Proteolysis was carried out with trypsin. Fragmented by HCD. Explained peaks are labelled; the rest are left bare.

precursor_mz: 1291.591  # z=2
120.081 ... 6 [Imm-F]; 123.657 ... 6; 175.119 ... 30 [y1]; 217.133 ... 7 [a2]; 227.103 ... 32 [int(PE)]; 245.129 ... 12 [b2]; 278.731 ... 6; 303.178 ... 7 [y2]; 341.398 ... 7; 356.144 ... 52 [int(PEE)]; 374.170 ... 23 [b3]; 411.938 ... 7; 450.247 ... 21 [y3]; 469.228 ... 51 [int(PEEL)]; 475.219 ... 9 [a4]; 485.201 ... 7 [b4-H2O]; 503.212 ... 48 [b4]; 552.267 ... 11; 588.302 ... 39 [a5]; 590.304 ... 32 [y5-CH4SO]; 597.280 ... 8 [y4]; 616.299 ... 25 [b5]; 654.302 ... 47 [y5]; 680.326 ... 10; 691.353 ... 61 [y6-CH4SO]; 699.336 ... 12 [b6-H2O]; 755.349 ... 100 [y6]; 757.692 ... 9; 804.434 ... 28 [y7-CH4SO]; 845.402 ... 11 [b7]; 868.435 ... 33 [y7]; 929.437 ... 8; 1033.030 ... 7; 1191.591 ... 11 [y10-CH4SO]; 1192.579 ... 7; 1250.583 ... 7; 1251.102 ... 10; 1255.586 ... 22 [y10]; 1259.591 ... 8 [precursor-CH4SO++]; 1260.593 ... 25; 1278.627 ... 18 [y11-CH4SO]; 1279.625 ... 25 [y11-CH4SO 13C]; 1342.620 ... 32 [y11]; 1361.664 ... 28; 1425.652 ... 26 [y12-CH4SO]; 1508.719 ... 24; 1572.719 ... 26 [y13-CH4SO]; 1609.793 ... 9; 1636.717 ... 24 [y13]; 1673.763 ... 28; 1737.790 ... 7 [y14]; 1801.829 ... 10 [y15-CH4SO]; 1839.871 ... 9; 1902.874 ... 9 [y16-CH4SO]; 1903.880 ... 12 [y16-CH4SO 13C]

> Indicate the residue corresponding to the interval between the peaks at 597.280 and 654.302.
It works out to 57.022, which fits glycine (G) (residue mass 57.021).

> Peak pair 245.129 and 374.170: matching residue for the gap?
The distance between the peaks is 129.041, which fits the residue mass of glutamate (E), 129.043.

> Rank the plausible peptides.
FPEELTQTFM(ox)SC(cam)NLITGM(ox)FQR (near certain)